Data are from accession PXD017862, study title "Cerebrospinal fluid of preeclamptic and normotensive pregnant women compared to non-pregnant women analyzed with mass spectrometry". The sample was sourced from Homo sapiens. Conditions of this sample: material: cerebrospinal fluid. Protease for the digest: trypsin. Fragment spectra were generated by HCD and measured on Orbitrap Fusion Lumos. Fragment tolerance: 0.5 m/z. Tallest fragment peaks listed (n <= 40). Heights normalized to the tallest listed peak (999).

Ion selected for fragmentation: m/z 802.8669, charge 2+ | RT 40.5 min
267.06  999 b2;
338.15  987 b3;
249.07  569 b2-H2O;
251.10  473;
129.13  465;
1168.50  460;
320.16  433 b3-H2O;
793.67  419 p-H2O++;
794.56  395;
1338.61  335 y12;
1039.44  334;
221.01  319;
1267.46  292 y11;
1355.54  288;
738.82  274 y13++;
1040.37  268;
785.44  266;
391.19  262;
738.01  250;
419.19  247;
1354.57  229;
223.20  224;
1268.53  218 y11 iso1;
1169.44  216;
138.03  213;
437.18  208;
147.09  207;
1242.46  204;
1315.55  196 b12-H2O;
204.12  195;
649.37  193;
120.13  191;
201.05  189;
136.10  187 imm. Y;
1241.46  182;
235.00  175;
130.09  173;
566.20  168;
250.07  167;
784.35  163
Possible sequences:
1. EHAGTYRCEATNPR, probability 60%